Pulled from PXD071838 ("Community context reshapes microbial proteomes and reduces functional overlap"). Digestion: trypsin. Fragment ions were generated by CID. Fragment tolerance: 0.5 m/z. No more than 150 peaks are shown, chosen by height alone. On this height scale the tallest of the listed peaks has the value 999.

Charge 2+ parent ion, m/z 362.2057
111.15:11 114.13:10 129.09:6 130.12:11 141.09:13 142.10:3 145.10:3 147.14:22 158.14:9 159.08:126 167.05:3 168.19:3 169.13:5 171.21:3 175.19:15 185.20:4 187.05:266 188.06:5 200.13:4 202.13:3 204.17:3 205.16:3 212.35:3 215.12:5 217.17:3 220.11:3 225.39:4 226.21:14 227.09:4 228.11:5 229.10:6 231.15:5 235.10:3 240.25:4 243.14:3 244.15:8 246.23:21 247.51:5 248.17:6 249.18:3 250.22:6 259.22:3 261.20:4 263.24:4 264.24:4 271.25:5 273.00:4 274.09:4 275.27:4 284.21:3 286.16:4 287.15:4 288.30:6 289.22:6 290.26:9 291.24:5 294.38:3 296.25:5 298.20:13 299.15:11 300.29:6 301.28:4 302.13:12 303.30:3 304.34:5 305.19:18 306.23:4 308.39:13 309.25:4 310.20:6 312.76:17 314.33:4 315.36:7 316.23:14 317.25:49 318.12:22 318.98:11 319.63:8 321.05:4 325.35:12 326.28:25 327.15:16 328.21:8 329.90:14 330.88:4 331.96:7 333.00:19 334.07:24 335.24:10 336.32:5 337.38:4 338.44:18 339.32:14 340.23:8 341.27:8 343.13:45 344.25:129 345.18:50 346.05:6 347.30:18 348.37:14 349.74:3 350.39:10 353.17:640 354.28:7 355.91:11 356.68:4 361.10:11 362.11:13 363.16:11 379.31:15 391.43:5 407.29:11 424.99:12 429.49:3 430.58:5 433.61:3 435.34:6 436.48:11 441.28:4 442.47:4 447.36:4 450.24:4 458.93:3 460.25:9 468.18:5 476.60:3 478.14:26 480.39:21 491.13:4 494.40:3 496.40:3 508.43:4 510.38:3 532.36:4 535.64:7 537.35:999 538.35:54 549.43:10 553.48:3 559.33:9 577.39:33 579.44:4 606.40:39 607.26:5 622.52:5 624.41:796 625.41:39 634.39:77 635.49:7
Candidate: VSGYAVK
Estimated confidence: 0.99
Modifications: none; Calculated mass: 722.3963 Da; Bond coverage: 6 of 6; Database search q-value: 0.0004; Order taken from the database: none
Annotation:
* 147.14 = y1
* 246.23 = y2
* 317.25 = y3
* 480.39 = y4
* 537.35 = y5
* 624.41 = y6
* 187.05 = b2
* 478.14 = b5
* 577.39 = b6
* 606.40 = y6-H2O
* 159.08 = a2
* 353.17 = p-H2O++
* 538.35 = y5 13C
* 607.26 = y6-H2O 13C
* 625.41 = y6 13C